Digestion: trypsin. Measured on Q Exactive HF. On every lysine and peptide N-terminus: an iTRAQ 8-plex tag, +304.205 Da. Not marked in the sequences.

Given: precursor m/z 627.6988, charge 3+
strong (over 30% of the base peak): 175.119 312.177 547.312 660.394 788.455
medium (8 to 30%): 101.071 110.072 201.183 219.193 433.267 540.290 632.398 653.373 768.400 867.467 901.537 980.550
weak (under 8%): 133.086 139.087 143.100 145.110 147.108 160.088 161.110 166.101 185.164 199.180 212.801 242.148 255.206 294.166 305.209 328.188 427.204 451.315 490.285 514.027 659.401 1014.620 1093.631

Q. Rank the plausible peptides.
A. QGGIQLLVDLLDHR (firm, 99%)

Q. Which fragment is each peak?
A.
312.177	y2
788.455	b5
547.312	b3
175.119	y1
660.394	b4
867.467	y7
768.400	y6
901.537	b6
653.373	y5
433.267	b1
101.071	Imm-Q
980.550	y8
110.072	Imm-H
632.398	a4
540.290	y4
427.204	y3
1014.620	b7
305.209	tag ion
490.285	b2
242.148	int IQ
294.166	y2-H2O
328.188	int LVD
1093.631	y9

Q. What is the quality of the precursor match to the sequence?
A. m/z calculated: 627.7002. Resulting error: -2.2 ppm.

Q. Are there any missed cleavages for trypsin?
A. Zero.

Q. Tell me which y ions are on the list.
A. y1, y2, y3, y4, y5, y6, y7, y8 and y9.